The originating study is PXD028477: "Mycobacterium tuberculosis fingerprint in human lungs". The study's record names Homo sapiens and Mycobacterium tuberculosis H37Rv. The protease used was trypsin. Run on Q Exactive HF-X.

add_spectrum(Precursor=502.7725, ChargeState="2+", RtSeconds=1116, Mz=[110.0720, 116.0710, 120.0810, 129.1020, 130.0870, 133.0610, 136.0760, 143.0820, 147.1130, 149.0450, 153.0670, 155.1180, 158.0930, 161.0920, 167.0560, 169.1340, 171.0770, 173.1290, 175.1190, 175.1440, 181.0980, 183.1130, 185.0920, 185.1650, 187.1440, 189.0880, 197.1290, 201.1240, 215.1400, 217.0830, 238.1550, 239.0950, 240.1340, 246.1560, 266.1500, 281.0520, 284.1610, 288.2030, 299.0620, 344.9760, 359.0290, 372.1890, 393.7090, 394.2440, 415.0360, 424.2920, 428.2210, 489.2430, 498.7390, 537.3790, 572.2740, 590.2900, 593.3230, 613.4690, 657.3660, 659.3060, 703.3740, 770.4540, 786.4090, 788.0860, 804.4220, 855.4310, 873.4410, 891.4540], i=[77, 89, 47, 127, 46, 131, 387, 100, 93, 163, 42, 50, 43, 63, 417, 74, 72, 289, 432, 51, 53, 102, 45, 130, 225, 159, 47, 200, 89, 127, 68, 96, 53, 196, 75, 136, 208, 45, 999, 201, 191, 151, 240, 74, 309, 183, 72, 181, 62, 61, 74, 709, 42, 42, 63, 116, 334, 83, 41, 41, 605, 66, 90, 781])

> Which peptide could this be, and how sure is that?
#1 ISTLTNEAR - secure

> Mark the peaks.
158.0930 (y1-NH3), 161.0920 (ST-CO internal), 171.0770 (ST-H2O internal), 173.1290 (a2), 175.1190 (y1), 183.1130 (b2-H2O), 187.1440 (TL-CO internal), 189.0880 (ST internal), 197.1290 (TL-H2O internal), 201.1240 (b2), 215.1400 (TL internal), 246.1560 (y2), 284.1610 (b3-H2O), 393.7090 (y7-H2O++), 489.2430 (y4), 572.2740 (y5-H2O), 590.2900 (y5), 703.3740 (y6), 786.4090 (y7-H2O), 804.4220 (y7), 873.4410 (y8-H2O), 891.4540 (y8)

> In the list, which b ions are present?
b2.

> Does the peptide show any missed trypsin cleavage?
Missed cleavages: none.

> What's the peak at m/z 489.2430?
At m/z 489.2430 the ion is y4, which denotes the last 4 residues (NEAR), charge 1+.

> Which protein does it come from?
CRISPR-associated endoribonuclease Cas6 (cas6, P9WPJ1, Mycobacterium tuberculosis), residues 122 to 130.